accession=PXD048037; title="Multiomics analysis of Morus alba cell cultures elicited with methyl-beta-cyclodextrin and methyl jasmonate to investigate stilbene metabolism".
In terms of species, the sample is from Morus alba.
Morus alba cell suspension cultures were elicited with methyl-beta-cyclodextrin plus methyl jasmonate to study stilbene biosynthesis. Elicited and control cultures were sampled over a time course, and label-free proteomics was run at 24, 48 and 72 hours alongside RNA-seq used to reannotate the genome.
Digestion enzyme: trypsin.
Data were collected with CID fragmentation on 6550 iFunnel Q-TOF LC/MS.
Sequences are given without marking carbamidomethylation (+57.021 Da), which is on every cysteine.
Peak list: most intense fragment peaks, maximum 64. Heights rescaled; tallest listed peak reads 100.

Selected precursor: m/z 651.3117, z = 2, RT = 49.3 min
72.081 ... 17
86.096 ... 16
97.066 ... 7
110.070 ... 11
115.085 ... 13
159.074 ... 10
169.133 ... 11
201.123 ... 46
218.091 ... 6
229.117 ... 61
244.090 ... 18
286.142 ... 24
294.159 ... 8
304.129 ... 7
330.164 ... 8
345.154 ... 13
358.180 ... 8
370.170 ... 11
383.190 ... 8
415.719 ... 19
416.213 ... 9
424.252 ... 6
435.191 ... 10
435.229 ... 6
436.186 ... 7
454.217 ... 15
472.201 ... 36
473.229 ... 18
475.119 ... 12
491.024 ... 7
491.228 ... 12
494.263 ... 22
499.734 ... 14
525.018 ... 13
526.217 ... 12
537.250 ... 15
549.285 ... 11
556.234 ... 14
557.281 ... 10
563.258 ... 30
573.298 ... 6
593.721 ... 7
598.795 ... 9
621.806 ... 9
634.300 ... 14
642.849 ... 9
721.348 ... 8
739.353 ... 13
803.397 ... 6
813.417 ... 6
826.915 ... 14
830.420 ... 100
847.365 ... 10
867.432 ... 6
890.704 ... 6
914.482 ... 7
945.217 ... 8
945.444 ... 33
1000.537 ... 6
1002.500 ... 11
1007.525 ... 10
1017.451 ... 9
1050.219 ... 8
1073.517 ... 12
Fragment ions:
72.08 → imm V
86.10 → imm L/I
201.12 → a2
229.12 → b2
286.14 → b3
358.18 → y6-H2O^2+
383.19 → internal ADPV
415.72 → y7^2+
472.20 → b5
473.23 → y8^2+
499.73 → y9-H2O^2+
537.25 → y10^2+
563.26 → y4
634.30 → y5
721.35 → b8-H2O
739.35 → b8
830.42 → y7
867.43 → b9
945.44 → y8
1073.52 → y10
ID: DLGADPVAQMER (confidence 99%)
Mods: none; Error: +0.5 ppm; Explained intensity: 54%; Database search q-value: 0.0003; Protein: 3-hydroxybutyryl-CoA dehydratase (L484_009258, W9SEF1); Observed mass: 1300.609 Da; Order taken from the database: D1-L2, P6-V7, M10-R12